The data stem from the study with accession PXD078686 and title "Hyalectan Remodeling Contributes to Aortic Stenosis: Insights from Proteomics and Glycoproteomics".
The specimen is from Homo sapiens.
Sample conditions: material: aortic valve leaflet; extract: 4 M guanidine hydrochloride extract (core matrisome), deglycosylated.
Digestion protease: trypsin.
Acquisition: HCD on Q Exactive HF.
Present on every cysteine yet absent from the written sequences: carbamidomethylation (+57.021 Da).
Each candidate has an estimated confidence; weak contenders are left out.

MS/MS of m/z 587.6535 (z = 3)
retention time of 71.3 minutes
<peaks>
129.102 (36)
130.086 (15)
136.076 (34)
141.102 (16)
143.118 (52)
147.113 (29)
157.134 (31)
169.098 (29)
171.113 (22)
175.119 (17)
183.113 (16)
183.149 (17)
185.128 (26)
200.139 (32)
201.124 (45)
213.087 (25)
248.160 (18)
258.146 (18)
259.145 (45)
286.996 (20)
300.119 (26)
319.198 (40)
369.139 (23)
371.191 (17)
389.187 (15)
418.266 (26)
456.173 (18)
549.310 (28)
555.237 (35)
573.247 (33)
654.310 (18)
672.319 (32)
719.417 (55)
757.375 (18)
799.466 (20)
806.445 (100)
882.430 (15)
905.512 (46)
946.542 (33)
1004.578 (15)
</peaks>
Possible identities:
#1 LAPDSSSVVVSGLMVATK 99%
PTMs: none; Elemental formula: C76H133N19O26S; Calculated mass: 1759.9390 Da; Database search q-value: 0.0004; Species: Homo sapiens; Cleavage: one end was not made by the enzyme
Peak annotations:
* 129.102 = y1-H2O
* 130.086 = y1-NH3
* 141.102 = int(AP-CO)
* 143.118 = int(GL-CO)
* 147.113 = y1
* 157.134 = a2
* 169.098 = int(AP)
* 171.113 = int(GL)
* 185.128 = b2
* 201.124 = y4-NH3²⁺
* 213.087 = int(PD)
* 248.160 = y2
* 258.146 = int(SGL)
* 300.119 = int(PDS)
* 319.198 = y3
* 389.187 = int(SGLM)
* 418.266 = y4
* 549.310 = y5
* 719.417 = y7
* 757.375 = b8
* 806.445 = y8
* 905.512 = y9
* 1004.578 = y10